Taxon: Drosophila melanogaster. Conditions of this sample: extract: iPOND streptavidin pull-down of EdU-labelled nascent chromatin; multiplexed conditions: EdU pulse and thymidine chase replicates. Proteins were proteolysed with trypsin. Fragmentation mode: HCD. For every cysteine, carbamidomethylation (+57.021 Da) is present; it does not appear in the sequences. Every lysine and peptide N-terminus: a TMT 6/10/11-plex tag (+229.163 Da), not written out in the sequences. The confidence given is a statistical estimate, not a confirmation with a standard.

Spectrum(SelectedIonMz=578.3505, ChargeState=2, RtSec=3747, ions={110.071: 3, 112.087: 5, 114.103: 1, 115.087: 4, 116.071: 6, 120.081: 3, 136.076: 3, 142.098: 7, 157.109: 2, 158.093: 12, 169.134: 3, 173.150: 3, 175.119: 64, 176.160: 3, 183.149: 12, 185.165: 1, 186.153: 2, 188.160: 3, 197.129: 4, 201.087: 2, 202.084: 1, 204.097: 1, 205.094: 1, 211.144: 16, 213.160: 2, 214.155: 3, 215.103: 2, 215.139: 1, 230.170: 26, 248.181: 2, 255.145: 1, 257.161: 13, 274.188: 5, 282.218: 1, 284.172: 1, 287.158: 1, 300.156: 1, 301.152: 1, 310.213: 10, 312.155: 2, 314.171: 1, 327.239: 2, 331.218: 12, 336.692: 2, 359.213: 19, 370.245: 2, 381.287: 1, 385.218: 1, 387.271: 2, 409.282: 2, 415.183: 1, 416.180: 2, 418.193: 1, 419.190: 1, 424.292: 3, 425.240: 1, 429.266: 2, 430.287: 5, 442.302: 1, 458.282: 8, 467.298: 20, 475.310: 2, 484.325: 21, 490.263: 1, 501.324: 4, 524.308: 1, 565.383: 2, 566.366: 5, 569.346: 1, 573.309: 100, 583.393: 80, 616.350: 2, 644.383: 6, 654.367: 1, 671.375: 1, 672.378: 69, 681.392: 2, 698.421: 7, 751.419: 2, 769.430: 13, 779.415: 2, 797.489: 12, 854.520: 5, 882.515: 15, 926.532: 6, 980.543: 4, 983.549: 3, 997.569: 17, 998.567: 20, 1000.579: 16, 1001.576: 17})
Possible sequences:
1) EVDVPLVR: 0.99
PTMs: only the fixed ones
Monoisotopic mass: 1154.6862 Da
Precursor mass error: +0.2 ppm
Bond coverage: 7 of 7
Protein match: V-type proton ATPase subunit E (Vha26, P54611)
Location: 138-145
Species: Drosophila melanogaster
Precursor neutral mass: 1154.686 Da
Order not fixed by the main ion series: none
Labelled peaks: {"b3": 573.309, "y5": 583.393, "b4": 672.378, "y1": 175.119, "intact tag": 230.170, "y4": 484.325, "y4-NH3": 467.298, "b1": 359.213, "internal-PL": 211.144, "b6": 882.515, "y2-NH3": 257.161, "b5": 769.430, "a1": 331.218, "y1-NH3": 158.093, "y7": 797.489, "internal-PL-CO": 183.149, "internal-VPL": 310.213, "b2": 458.282, "y6": 698.421, "a4": 644.383, "a6": 854.520, "imm. R-NH3": 112.087, "y2": 274.188, "a2": 430.287, "y5-NH3": 566.366, "internal-VP": 197.129, "internal-VP-CO": 169.134, "y3-NH3": 370.245, "internal-VPLV": 409.282, "y1-H2O": 157.109, "internal-LV": 213.160, "y6-NH3": 681.392, "internal-DVP": 312.155, "internal-VD": 215.103, "y3": 387.271, "b5-H2O": 751.419, "internal-LV-CO": 185.165, "b4-H2O": 654.367, "internal-DVPL": 425.240, "precursor-H2O²⁺": 569.346, "internal-VDV": 314.171}